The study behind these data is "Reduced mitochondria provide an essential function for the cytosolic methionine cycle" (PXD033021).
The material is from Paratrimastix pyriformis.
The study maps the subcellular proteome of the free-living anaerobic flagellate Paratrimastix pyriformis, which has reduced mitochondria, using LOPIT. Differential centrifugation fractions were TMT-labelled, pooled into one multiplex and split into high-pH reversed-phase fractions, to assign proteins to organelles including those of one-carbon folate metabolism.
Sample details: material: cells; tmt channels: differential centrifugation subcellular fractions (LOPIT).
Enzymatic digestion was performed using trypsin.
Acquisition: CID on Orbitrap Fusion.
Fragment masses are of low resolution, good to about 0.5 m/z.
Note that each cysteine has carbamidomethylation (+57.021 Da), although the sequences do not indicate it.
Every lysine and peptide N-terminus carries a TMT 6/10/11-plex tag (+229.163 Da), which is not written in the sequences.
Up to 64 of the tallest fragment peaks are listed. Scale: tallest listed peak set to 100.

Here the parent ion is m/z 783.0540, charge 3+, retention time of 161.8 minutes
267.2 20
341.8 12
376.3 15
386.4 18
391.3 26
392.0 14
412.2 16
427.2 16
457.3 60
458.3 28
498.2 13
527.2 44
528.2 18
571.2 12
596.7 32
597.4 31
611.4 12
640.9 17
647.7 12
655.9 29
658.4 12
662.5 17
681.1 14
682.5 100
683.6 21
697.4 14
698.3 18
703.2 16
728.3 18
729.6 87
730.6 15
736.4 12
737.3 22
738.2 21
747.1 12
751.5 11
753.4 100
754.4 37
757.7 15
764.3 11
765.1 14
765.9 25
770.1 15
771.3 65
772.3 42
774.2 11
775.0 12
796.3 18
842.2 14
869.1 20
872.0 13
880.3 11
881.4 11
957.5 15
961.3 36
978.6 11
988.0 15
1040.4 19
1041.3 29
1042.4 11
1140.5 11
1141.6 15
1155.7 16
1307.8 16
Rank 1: GVAPQVPQWDPTACIACTF
Chance of being right: 99%
Mods: only the fixed ones | Calculated monoisotopic mass: 2346.1340 Da | Precursor error: +2.6 ppm | Explained intensity: 42% | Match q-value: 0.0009 | Protein match: Pyruvate:ferredoxin oxidoreductase (PAPYR_12211, A0ABQ8U3W5) | Protein's organism: Paratrimastix pyriformis | Precursor neutral mass: 2346.140 Da | Specificity: one end was not made by the enzyme | Residues the ladder does not order: G1-V2, P4-Q5, V6-W9, T18-F19
Marked peaks:
* 267.2 = y(2)
* 386.4 = b(2)
* 427.2 = y(3)
* 457.3 = b(3)
* 498.2 = y(4)
* 596.7 = b(9)++
* 611.4 = y(5)
* 682.5 = b(5)
* 683.6 = b(5) M+1
* 703.2 = b(11)++
* 753.4 = b(12)++
* 771.3 = y(6)
* 842.2 = y(7)
* 869.1 = b(14)++
* 961.3 = b(16)++
* 1040.4 = y(9)
* 1041.3 = b(17)++
* 1155.7 = y(10)
* 1307.8 = b(10)